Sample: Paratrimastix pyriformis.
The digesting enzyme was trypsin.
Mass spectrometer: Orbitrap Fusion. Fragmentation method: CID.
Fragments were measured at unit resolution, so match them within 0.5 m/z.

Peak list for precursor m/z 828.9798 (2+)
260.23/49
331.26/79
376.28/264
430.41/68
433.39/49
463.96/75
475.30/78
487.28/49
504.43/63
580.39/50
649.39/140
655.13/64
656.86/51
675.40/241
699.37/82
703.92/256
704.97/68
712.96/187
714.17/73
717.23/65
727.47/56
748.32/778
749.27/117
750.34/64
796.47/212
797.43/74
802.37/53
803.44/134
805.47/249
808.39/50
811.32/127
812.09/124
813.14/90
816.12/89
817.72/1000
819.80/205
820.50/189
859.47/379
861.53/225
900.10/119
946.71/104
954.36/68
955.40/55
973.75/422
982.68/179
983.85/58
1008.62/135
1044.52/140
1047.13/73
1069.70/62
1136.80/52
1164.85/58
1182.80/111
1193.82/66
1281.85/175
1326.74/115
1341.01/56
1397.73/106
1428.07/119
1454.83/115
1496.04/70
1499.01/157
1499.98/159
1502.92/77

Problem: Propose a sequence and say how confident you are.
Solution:
1) [TMT6plex]-SFGQFWSIVK[TMT6plex]: secure

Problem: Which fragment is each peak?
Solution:
376.28: y1
475.30: y2
675.40: y4
861.53: y5
1008.62: y6
1136.80: y7
1193.82: y8
649.39: b4
796.47: b5
1069.70: b7
819.80: prec-H2O++
797.43: b5 isotope

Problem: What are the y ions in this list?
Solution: y1, y2, y4, y5, y6, y7 and y8.

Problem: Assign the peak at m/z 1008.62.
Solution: The peak at m/z 1008.62 is the ion y6, which here means the last 6 residues (FWSIVK), charge 1+.